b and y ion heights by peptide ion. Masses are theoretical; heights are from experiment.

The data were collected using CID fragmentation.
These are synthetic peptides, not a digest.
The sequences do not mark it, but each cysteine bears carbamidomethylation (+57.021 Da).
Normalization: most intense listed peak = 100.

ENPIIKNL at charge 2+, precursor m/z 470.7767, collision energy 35
• 244.093,36 b2
• 246.145,12 y2
• 341.146,3 b3
• 348.208,4 b6(2+)
• 349.234,70 y6(2+)
• 374.240,96 y3
• 405.229,68 b7(2+)
• 406.255,4 y7(2+)
• 454.230,29 b4
• 487.324,46 y4
• 567.314,11 b5
• 600.408,8 y5
• 695.409,6 b6
• 697.461,100 y6
• 809.452,16 b7

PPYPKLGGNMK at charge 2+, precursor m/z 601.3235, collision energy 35
• 195.113,3 b2
• 253.623,1 y5(2+)
• 278.153,3 y2
• 358.176,25 b3
• 374.213,7 y7(2+)
• 392.196,2 y3
• 405.729,4 b8(2+)
• 422.739,16 y8(2+)
• 449.218,4 y4
• 455.229,9 b4
• 462.751,4 b9(2+)
• 504.271,43 y9(2+)
• 506.239,15 y5
• 528.271,14 b10(2+)
• 552.797,100 y10(2+)
• 583.324,97 b5
• 619.323,16 y6
• 696.408,7 b6
• 747.418,5 y7
• 753.429,4 b7
• 810.451,5 b8
• 844.471,92 y8
• 924.494,9 b9
• 1007.534,21 y9
• 1055.534,29 b10
• 1104.587,19 y10

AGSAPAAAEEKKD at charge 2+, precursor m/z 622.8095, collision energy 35
• 216.098,5 b3
• 262.140,15 y2
• 384.188,2 b5
• 390.235,11 y3
• 431.219,3 y8(2+)
• 455.225,2 b6
• 479.746,69 y9(2+)
• 492.243,3 b11(2+)
• 515.264,25 y10(2+)
• 519.277,8 y4
• 526.262,1 b7
• 556.291,31 b12(2+)
• 558.780,24 y11(2+)
• 587.291,15 y12(2+)
• 597.299,1 b8
• 648.320,6 y5
• 719.357,13 y6
• 726.342,4 b9
• 790.394,10 y7
• 855.384,12 b10
• 861.431,5 y8
• 958.484,100 y9
• 983.479,12 b11
• 1029.521,2 y10
• 1116.553,2 y11

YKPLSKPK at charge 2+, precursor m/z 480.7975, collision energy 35
• 292.166,27 b2
• 335.218,2 y6(2+)
• 399.266,2 y7(2+)
• 459.293,1 y4
• 669.429,100 y6

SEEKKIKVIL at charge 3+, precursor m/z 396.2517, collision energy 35
• 132.102,15 y1
• 217.082,23 b2
• 245.186,5 y2
• 293.220,5 y5(2+)
• 301.661,2 b5(2+)
• 344.254,3 y3
• 346.124,13 b3
• 357.268,3 y6(2+)
• 358.203,30 b6(2+)
• 421.315,56 y7(2+)
• 472.349,19 y4
• 485.837,21 y8(2+)
• 528.327,100 b9(2+)
• 550.358,5 y9(2+)
• 585.433,7 y5
• 602.314,3 b5
• 713.528,2 y6
• 715.398,1 b6

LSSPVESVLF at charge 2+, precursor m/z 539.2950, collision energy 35
• 166.086,36 y1
• 201.123,3 b2
• 279.170,38 y2
• 378.239,7 y3
• 465.271,100 y4
• 484.277,37 b5
• 594.313,47 y5
• 613.319,97 b6
• 693.382,1 y6
• 700.351,11 b7
• 790.435,7 y7
• 799.420,42 b8
• 877.467,2 y8
• 912.504,84 b9

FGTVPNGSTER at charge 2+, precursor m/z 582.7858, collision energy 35
• 306.145,6 b3
• 405.209,10 y3
• 430.217,3 y8(2+)
• 549.263,1 y5
• 663.306,2 y6
• 760.362,100 b8
• 859.427,4 y8
• 960.474,1 y9

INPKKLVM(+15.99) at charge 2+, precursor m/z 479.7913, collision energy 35
• 166.053,10 y1
• 228.134,24 b2
• 265.122,5 y2
• 366.228,62 y6(2+)
• 378.206,6 y3
• 397.268,3 b7(2+)
• 423.249,43 y7(2+)
• 453.282,3 b4
• 506.301,5 y4
• 581.377,1 b5
• 634.396,3 y5
• 694.461,2 b6
• 731.448,100 y6
• 793.529,10 b7
• 845.491,1 y7

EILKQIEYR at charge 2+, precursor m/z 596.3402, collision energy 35
• 175.119,2 y1
• 242.660,13 b4(2+)
• 243.134,11 b2
• 338.182,100 y2
• 356.218,4 b3
• 418.735,23 y6(2+)
• 467.225,26 y3
• 475.277,49 y7(2+)
• 484.313,3 b4
• 531.819,17 y8(2+)
• 580.309,43 y4
• 612.372,10 b5
• 708.367,96 y5
• 725.456,4 b6
• 836.462,54 y6
• 854.498,27 b7
• 949.547,19 y7
• 1017.562,3 b8

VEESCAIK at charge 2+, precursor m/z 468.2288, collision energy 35
• 147.113,2 y1
• 229.118,36 b2
• 260.197,3 y2
• 331.234,2 y3
• 358.161,7 b3
• 418.695,3 y7(2+)
• 445.193,2 b4
• 491.265,3 y4
• 578.297,18 y5
• 676.261,2 b6
• 707.339,100 y6
• 789.345,6 b7
• 836.382,9 y7

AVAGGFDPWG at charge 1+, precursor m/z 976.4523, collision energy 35
• 356.193,2 b5
• 359.171,31 y3
• 474.198,21 y4
• 503.261,5 b6
• 618.288,100 b7
• 621.267,3 y5
• 678.288,3 y6
• 715.341,3 b8
• 735.310,27 y7
• 806.347,40 y8
• 901.420,74 b9

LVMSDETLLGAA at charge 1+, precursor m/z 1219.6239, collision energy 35
• 674.372,1 y7
• 675.302,1 b6
• 776.349,3 b7
• 889.434,20 b8
• 1002.518,46 b9
• 1059.539,24 b10
• 1106.540,2 y11
• 1130.576,100 b11

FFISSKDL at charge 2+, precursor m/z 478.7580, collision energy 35
• 247.129,3 y2
• 295.144,60 b2
• 331.690,3 y6(2+)
• 375.224,3 y3
• 405.224,1 y7(2+)
• 408.228,15 b3
• 413.211,3 b7(2+)
• 462.256,10 y4
• 495.260,3 b4
• 549.288,47 y5
• 582.292,1 b5
• 662.372,100 y6
• 710.387,3 b6
• 809.440,3 y7
• 825.414,6 b7